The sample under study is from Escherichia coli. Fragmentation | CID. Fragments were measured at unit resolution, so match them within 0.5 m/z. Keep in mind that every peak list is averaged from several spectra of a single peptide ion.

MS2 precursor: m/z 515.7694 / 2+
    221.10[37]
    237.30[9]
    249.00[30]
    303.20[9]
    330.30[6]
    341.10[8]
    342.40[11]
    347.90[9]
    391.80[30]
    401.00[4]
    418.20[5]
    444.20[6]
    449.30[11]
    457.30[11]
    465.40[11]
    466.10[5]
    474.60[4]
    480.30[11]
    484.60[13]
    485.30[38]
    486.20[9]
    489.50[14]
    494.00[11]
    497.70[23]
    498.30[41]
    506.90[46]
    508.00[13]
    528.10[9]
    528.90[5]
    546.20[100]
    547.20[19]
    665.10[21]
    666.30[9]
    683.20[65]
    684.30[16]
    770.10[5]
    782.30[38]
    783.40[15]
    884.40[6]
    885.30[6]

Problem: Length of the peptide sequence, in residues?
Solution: Number of residues: 9.

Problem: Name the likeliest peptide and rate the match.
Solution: TFVHPTSNK (99%)

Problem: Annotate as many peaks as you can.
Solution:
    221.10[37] a2
    237.30[9] n/a
    249.00[30] b2
    303.20[9] n/a
    330.30[6] n/a
    341.10[8] n/a
    342.40[11] y6++ or b6++
    347.90[9] n/a
    391.80[30] y7++
    401.00[4] n/a
    418.20[5] n/a
    444.20[6] n/a
    449.30[11] n/a
    457.30[11] n/a
    465.40[11] y8++
    466.10[5] n/a
    474.60[4] n/a
    480.30[11] n/a
    484.60[13] n/a
    485.30[38] b4
    486.20[9] b4 iso1
    489.50[14] n/a
    494.00[11] n/a
    497.70[23] n/a
    498.30[41] n/a
    506.90[46] prec-H2O++
    508.00[13] n/a
    528.10[9] y5-H2O
    528.90[5] n/a
    546.20[100] y5
    547.20[19] y5 iso1
    665.10[21] n/a
    666.30[9] n/a
    683.20[65] y6
    684.30[16] y6 iso1
    770.10[5] n/a
    782.30[38] y7
    783.40[15] y7 iso1
    884.40[6] b8
    885.30[6] n/a

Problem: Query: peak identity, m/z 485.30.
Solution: m/z 485.30 is labelled b4, which refers to the first 4 residues (TFVH), charge 1+.

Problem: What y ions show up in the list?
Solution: y5, y6, y7 and y8.

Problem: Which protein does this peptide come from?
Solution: Type I restriction enzyme EcoKI methylase subunit (hsdM, P08957), residues 280 to 288.

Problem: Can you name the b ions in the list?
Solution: b2, b4 and b8.